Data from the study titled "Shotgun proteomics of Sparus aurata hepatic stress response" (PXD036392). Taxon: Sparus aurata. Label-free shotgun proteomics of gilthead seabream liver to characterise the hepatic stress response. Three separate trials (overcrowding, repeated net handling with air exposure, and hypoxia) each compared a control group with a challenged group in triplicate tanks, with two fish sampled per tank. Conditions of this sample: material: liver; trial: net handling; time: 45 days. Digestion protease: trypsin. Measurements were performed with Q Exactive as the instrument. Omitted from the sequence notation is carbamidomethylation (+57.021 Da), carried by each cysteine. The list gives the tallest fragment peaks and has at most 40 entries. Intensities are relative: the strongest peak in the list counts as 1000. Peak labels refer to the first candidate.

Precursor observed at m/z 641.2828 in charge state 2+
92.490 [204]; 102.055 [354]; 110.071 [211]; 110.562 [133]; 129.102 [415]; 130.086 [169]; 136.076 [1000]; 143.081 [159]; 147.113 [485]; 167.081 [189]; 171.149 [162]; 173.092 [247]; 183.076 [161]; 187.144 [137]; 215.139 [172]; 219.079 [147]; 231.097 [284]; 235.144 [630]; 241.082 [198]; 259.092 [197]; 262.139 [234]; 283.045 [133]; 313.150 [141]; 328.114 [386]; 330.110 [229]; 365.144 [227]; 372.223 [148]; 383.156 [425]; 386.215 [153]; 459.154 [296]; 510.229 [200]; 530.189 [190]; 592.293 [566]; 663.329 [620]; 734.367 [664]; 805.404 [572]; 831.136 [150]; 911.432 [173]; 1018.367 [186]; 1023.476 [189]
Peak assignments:
y1 +K: 147.113
y2 +D: 262.139
y6: 592.293
y7 +A: 663.329
y8 +A: 734.367
y9 +A: 805.404
y11 +SM: 1023.476
b2 +EE: 259.092
y1-H2O: 129.102
y1-NH3: 130.086
b2-H2O: 241.082
b3-H2O: 328.114
b4-H2O: 459.154
b5-H2O: 530.189
a1: 102.055
a2: 231.097
internal-AA: 143.081
internal-SM: 219.079
Sequences that fit:
1. EESMAAAGSSVDK (99%)
Modified residues: none
Molecular formula: C50H84N14O23S
Error: -3.4 ppm
Explained intensity: 53%
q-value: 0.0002
Protein: Protein odr-4 homolog (ODR4, A0A671UUH3)